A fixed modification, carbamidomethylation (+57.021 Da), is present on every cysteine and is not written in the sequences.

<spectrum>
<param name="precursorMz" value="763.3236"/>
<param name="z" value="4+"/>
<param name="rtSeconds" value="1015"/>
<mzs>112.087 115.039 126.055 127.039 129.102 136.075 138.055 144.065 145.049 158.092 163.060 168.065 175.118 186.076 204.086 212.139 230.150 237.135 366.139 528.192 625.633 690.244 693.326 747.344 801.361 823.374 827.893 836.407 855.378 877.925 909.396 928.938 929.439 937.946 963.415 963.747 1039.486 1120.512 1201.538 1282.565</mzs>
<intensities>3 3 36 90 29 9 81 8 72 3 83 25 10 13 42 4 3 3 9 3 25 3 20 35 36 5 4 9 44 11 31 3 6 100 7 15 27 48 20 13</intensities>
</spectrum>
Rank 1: unknown
Observed mass: 3049.265 Da

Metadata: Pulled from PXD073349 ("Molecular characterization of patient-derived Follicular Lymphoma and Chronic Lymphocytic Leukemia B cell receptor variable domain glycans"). The sample material stems from Homo sapiens. Gel bands reduced (DTT), alkylated (iodoacetamide), in-gel trypsin digestion, optionally followed by endo Glu-C; C18 nanoHPLC (50 cm) coupled to Orbitrap Exploris 480, DDA Top20 HCD with HexNAc oxonium (204.087) triggered stepped-energy MS2. Recorded for this sample: material: B cell receptor immunoglobulin (gel band); isotype: IgG. Cleavage enzyme: trypsin. The data come from Orbitrap Exploris 480.